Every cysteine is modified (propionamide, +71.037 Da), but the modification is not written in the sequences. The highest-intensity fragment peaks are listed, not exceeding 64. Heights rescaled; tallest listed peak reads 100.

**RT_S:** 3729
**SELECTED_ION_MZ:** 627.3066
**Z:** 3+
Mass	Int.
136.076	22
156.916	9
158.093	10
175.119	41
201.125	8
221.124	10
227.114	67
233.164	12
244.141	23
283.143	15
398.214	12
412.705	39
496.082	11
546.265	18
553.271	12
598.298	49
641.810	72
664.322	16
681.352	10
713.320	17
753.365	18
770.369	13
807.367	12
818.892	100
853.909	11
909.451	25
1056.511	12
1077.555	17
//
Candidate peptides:
1. SRPPDRDFPVDFFER (firm)
Formula: C85H122N24O25 | Precursor error: -1.8 ppm | Intensity explained: 77% | Protein: Biphenyl hydrolase like (BPHL, F1MFG7) | Residues: 114-128 | Observed mass: 1878.898 Da | Cleavage: one end was not made by the enzyme | Residues the ladder does not order: S1-R2, P4-D5, R6-D7, P9-V10, F12-E14
Fragment annotation: 175.119 -> y1; 598.298 -> y4; 713.320 -> y5; 909.451 -> y7; 1056.511 -> y8; 664.322 -> y10^2; 770.369 -> y12^2; 818.892 -> y13^2; 546.265 -> y13^3; 244.141 -> b2; 553.271 -> b5; 412.705 -> b7^2; 641.810 -> b11^2; 158.093 -> y1-NH3; 227.114 -> b2-NH3; 807.367 -> b7-NH3

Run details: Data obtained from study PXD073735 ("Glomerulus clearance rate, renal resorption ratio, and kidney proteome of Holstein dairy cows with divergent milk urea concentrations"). Material from Bos taurus was analysed. Sample conditions: strain: German Holstein; material: kidney cortex and medulla; medium: total mixed ration, 15% crude protein. Proteolysis was carried out with trypsin. The mass spectrometer used for acquisition was Q Exactive HF.